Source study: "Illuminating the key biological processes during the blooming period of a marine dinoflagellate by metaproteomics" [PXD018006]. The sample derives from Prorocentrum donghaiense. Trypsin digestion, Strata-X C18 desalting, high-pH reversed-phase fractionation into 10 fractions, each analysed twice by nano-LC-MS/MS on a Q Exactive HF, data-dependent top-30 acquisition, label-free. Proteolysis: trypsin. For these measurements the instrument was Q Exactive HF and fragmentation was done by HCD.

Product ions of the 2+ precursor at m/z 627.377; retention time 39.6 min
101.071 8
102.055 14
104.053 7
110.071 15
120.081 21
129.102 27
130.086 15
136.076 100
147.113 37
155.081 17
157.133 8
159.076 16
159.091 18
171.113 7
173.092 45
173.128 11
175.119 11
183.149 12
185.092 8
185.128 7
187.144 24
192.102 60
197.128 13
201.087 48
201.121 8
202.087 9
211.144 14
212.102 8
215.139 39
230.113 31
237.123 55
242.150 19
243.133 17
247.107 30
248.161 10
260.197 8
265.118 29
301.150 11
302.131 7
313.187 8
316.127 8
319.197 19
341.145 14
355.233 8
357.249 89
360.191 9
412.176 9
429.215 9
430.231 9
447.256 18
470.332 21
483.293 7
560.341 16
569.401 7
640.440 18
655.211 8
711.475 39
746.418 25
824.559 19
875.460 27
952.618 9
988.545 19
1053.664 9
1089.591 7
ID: AETGAIAAVLPLK (confidence 0.99)
Modified residues: none | Formula: C57H100N14O17 | Calculated monoisotopic mass: 1252.7391 Da | Matched intensity: 39% | Bonds covered: 10 of 12 | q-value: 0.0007 | Protein match: histidine--tRNA ligase (PCOR1329_LOCUS71462, A0ABN9X0T0) | Neutral mass: 1252.739 Da | Order taken from the database: A1-E2, G4-A5
Peaks accounted for:
101.071 8 none
102.055 14 E immonium
104.053 7 none
110.071 15 none
120.081 21 none
129.102 27 y1-H2O
130.086 15 y1-NH3
136.076 100 none
147.113 37 y1
155.081 17 none
157.133 8 none
159.076 16 none
159.091 18 none
171.113 7 none
173.092 45 a2
173.128 11 none
175.119 11 none
183.149 12 none
185.092 8 none
185.128 7 none
187.144 24 none
192.102 60 none
197.128 13 none
201.087 48 b2
201.121 8 none
202.087 9 none
211.144 14 none
212.102 8 internal TGA-H2O
215.139 39 none
230.113 31 internal TGA
237.123 55 none
242.150 19 internal GAI
243.133 17 none
247.107 30 none
248.161 10 none
260.197 8 y2
265.118 29 none
301.150 11 none
302.131 7 b3
313.187 8 internal GAIA
316.127 8 none
319.197 19 none
341.145 14 b4-H2O
355.233 8 internal IAAV
357.249 89 y3
360.191 9 none
412.176 9 none
429.215 9 none
430.231 9 none
447.256 18 none
470.332 21 y4
483.293 7 none
560.341 16 none
569.401 7 y5
640.440 18 y6
655.211 8 none
711.475 39 y7
746.418 25 none
824.559 19 y8
875.460 27 none
952.618 9 y10
988.545 19 none
1053.664 9 y11
1089.591 7 none